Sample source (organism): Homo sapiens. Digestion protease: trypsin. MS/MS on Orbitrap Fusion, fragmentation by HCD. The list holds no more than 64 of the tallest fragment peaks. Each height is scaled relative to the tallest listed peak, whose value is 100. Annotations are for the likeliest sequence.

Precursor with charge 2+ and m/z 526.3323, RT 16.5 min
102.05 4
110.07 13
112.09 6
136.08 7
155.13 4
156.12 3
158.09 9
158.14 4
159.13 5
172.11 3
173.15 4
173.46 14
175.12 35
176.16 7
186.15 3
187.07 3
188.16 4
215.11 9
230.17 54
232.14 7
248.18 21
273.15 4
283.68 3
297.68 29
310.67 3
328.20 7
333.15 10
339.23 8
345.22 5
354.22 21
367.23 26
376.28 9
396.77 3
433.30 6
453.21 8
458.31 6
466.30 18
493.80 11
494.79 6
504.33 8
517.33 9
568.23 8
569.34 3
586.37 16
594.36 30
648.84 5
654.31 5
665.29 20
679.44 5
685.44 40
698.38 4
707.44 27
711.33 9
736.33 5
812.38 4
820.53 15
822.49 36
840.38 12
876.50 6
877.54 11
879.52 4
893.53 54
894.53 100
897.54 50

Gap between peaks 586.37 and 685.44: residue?
The peaks are 99.07 apart, matching valine (V) with residue mass 99.07.

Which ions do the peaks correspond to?
y1 at 175.12, y2 at 232.14, y3 at 345.22, y4 at 458.31, y5 at 586.37, y6 at 685.44, b1 at 367.23, b2 at 466.30, b3 at 594.36, b4 at 707.44, b4++ at 354.22, b5 at 820.53, y1-NH3 at 158.09, y2-NH3 at 215.11, y3-NH3 at 328.20, y5-NH3 at 569.34, a1 at 339.23, a4 at 679.44, precursor-H2O++ at 517.33, immonium H at 110.07, immonium R-NH3 at 112.09, tag ion at 230.17

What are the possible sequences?
(+229.16)-HVQLLGR
Probability: 99%
Likely also present: (+229.16)-YTC(+57.02)GEAPDYDR, charge 3, m/z 525.90; its peaks: y3 at 453.21, y4 at 568.23, b3 at 654.31, y5 at 665.29, b4 at 711.33, y6 at 736.33, b5 at 840.38